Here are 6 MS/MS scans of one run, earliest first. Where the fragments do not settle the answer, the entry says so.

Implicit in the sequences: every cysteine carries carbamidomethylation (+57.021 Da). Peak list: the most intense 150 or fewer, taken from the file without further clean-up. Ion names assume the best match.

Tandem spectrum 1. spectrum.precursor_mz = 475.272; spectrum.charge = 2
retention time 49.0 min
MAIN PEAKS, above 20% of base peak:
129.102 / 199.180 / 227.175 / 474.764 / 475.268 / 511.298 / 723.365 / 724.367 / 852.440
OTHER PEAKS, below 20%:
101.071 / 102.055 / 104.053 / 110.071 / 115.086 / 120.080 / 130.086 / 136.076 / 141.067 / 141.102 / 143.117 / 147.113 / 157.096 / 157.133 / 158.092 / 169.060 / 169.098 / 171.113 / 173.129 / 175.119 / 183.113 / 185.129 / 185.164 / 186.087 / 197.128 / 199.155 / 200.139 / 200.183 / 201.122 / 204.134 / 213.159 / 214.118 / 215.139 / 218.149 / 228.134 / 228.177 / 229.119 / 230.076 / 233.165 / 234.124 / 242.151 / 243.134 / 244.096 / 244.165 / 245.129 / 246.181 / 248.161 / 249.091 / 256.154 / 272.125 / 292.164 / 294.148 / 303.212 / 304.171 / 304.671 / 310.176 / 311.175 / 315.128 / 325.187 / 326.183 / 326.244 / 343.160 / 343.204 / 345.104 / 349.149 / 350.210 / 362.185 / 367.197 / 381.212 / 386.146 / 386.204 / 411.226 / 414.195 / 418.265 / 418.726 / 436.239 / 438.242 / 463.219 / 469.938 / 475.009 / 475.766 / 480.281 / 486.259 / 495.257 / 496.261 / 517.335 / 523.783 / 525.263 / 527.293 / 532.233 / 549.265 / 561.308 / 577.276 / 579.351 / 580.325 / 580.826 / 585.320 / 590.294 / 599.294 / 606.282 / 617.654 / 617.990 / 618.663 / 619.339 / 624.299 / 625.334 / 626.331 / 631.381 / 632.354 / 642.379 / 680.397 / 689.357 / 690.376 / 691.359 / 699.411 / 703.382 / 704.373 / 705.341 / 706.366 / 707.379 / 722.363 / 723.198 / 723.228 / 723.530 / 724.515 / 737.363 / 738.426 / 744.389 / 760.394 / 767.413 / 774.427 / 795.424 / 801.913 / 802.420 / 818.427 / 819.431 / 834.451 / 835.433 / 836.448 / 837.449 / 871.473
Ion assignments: 147.113 y1 | 310.176 y2 | 381.212 y3 | 495.257 y4 | 624.299 y5 | 723.365 y6 | 362.185 y6++ | 836.448 y7 | 418.726 y7++ | 227.175 b2 | 326.244 b3 | 129.102 y1-H2O | 130.086 y1-NH3 | 292.164 y2-H2O | 606.282 y5-H2O | 199.180 a2 | 475.268 parent++ | 158.092 NA-CO internal | 185.164 IV-CO internal | 186.087 NA internal | 201.122 VE-CO internal | 213.159 IV internal | 229.119 VE internal | 315.128 ENA internal | 343.160 VEN internal | 349.149 NAY internal | 414.195 VENA internal | 102.055 imm E | 136.076 imm Y | 200.183 a2 13C | 228.177 b2 13C | 475.766 parent++ 13C | 496.261 y4 13C | 724.367 y6 13C | 837.449 y7 13C
First choice: LIVENAYK - near certain, 98%
Looks chimeric with: VGDTVLYGK, charge 2, m/z 476.26; its peaks: 157.096 b2 | 204.134 y2 | 272.125 b3 | 367.197 y3 | 480.281 y4 | 579.351 y5 | 585.320 b6 | 680.397 y6 | 795.424 y7 | 852.440 y8

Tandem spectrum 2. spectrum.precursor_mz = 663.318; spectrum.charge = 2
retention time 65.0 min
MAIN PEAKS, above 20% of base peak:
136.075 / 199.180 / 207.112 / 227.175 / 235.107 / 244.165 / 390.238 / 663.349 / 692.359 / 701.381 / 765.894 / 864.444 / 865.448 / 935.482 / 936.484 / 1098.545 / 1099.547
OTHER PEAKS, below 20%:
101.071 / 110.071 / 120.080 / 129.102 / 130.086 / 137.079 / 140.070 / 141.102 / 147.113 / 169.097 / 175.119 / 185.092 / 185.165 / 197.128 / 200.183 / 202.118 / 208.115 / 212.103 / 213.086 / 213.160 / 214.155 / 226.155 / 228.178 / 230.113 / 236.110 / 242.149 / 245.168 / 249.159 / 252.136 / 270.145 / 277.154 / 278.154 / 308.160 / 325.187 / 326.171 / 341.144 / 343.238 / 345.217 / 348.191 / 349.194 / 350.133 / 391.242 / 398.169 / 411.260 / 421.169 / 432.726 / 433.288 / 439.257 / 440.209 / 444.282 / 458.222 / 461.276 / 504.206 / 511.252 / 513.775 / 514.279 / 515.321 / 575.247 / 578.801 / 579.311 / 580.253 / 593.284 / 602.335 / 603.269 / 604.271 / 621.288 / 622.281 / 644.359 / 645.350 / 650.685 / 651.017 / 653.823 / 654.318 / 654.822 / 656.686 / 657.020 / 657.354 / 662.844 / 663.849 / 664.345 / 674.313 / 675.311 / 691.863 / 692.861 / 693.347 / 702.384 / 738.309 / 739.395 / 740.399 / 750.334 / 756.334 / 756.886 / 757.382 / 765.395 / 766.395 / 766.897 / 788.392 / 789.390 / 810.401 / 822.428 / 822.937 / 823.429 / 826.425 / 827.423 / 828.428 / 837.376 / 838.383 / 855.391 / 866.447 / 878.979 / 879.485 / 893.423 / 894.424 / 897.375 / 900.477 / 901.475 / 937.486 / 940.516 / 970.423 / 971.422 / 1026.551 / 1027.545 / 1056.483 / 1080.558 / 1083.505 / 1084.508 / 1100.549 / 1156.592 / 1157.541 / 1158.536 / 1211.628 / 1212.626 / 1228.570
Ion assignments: 147.113 y1 | 345.217 y3 | 855.391 y7 | 970.423 y8 | 227.175 b2 | 129.102 y1-H2O | 130.086 y1-NH3 | 837.376 y7-H2O | 199.180 a2 | 654.318 parent-H2O++ | 120.080 imm F | 200.183 a2 13C | 228.178 b2 13C | 654.822 parent-H2O++ 13C | 838.383 y7-H2O 13C | 971.422 y8 13C
First choice: IIEDEFM(ox)SPTK - long shot, 35%; IIEDEFM(ox)STPK - long shot, 5%; another sequence or form - toss-up, 60%
These differ by one swap of neighbours.
Looks chimeric with: LLYAYGEATVPK, charge 2, m/z 662.86; its peaks: 244.165 y2 | 390.238 b3 | 444.282 y4 | 461.276 b4 | 515.321 y5 | 644.359 y6 | 701.381 y7 | 810.401 b7 | 864.444 y8 | 935.482 y9 | 1098.545 y10 | 1211.628 y11

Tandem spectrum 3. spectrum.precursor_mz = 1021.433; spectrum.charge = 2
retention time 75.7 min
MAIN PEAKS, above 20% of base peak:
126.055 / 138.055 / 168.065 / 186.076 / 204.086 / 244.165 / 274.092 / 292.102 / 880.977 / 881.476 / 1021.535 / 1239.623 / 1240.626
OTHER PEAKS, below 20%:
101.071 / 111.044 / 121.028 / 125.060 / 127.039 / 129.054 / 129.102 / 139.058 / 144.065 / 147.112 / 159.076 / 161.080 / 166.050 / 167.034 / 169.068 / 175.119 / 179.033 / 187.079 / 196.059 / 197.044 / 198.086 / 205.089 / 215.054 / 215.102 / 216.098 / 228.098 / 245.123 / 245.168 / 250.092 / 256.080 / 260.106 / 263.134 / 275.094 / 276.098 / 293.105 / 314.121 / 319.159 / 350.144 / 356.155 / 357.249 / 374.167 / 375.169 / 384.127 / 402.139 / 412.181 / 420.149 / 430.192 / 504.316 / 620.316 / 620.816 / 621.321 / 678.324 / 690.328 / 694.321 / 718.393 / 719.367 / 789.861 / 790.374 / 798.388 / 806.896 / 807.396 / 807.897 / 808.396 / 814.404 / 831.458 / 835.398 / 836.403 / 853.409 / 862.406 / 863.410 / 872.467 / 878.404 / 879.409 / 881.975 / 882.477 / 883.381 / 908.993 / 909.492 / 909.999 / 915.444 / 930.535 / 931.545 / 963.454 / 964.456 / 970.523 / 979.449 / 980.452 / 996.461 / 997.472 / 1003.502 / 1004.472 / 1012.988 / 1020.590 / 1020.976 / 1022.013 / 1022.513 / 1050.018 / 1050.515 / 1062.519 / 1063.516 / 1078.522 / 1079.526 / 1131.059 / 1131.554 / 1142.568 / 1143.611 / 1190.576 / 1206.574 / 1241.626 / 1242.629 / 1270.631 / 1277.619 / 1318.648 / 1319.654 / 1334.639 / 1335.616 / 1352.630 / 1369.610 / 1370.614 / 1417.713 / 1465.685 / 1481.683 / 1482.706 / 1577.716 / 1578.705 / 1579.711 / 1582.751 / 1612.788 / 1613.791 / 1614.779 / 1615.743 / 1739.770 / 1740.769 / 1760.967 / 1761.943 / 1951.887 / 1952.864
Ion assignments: nothing assigned
First choice: none found
Seems to contain ions of: SIMQTFGAQVTPSPSM(ox)STR, charge 2, m/z 1021.49; its peaks: 175.119 y1 | 694.321 y6 | 836.403 b8 | 878.404 y8 | 964.456 b9 | 979.449 y9 | 1078.522 y10 | 1206.574 y11 | 1277.619 y12 | 1334.639 y13 | 1582.751 y15

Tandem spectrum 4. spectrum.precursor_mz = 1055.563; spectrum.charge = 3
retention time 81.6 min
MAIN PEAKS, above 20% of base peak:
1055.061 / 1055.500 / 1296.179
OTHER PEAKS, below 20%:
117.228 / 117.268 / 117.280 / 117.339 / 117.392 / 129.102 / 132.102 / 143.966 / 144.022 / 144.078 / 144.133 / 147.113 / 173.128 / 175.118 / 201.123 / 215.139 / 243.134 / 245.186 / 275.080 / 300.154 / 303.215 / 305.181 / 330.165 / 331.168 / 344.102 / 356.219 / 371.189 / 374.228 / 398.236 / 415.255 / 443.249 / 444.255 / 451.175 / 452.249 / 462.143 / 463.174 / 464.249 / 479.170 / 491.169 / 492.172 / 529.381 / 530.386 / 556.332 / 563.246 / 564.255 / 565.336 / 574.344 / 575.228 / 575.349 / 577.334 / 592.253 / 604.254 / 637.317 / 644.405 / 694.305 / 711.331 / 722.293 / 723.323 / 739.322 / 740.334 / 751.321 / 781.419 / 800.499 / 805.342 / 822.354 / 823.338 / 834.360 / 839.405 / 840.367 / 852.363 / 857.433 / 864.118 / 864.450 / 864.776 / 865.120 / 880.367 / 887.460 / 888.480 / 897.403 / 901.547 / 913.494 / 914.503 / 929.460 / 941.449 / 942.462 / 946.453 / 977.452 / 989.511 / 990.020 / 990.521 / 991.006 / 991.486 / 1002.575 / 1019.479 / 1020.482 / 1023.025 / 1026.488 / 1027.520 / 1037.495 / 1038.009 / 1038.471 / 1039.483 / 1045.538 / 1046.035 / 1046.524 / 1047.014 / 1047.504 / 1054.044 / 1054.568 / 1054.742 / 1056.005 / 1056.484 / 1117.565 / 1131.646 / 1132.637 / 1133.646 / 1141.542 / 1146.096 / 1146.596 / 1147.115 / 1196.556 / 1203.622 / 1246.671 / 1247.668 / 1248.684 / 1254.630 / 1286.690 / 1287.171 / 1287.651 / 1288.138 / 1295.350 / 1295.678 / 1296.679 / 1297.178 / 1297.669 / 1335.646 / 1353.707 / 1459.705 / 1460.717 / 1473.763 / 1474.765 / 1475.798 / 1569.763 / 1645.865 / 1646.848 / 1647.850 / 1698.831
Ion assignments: nothing assigned
First choice: none found

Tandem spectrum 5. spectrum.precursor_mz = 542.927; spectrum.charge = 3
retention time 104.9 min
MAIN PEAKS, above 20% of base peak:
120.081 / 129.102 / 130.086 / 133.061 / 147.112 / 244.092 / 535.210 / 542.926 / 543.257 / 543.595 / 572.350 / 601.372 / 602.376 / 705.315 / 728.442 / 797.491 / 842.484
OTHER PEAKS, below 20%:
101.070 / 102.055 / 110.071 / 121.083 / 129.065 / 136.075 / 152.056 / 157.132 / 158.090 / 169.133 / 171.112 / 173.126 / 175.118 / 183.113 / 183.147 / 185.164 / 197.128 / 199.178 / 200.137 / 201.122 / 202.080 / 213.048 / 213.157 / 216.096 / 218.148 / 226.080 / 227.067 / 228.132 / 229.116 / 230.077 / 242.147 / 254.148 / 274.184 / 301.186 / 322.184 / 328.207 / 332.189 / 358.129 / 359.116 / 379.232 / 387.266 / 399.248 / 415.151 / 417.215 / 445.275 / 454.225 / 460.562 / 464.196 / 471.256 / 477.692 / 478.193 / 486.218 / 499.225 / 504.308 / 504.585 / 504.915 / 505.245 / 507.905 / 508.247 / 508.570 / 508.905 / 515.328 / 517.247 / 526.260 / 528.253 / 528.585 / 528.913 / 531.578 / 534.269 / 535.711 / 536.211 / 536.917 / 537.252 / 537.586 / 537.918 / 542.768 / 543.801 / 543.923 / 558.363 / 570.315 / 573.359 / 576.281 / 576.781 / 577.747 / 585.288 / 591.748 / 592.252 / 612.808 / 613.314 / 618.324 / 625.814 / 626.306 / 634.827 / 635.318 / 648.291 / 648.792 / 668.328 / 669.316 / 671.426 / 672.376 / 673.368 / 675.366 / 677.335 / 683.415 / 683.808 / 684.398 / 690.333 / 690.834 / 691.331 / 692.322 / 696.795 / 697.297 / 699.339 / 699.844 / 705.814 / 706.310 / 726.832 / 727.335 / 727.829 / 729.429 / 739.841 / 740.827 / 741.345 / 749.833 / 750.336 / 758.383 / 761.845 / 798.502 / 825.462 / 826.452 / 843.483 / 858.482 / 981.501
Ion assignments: nothing assigned
First choice: no reliable match

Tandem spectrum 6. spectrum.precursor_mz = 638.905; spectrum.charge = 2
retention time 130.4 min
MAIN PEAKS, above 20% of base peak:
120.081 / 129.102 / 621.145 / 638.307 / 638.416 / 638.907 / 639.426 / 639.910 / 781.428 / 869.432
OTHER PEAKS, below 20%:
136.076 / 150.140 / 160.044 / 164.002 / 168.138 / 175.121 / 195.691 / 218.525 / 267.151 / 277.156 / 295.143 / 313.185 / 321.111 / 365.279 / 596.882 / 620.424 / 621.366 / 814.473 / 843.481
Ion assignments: nothing assigned
First choice: no confident match

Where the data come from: Protease: trypsin. Instrument: Orbitrap Exploris 480; fragmentation: HCD.